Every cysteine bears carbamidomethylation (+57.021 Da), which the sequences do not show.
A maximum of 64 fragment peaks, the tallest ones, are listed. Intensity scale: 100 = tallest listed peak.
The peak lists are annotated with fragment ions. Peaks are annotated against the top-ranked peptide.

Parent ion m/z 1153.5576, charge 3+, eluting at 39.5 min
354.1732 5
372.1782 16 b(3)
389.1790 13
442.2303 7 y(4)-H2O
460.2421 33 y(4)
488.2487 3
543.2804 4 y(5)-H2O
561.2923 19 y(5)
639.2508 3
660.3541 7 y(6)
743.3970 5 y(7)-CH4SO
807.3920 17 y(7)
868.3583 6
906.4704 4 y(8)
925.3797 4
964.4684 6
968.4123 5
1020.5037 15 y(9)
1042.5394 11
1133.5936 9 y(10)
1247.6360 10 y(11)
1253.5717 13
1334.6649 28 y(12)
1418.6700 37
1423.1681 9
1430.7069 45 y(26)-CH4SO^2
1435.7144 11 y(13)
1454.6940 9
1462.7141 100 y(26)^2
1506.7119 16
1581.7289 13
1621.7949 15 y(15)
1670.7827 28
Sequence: EIEYPGQVLRFEDNFDATSNLNVM(+15.99)VTPTDK [strong, 90%]
Mods: oxidation on M24; Error: +4.7 ppm; Matched intensity: 65%; Bonds covered: 13 of 29; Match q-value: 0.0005; Protein: Oxygen-evolving enhancer protein 2-1, chloroplastic (PSBP1, Q42029); Location: 116-145; Organism: Arabidopsis thaliana; Order not shown by the fragments: E1-E3, P5-F15, D16-A17, P27-K30

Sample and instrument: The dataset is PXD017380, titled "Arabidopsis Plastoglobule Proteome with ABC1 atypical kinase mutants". The sample under study is from Arabidopsis thaliana. Experimental condition: strain: Col-0; time: 2.5 weeks growth; medium: soil, 16 hour photoperiod. Digestion of the proteins employed trypsin. The spectra were recorded on Q Exactive.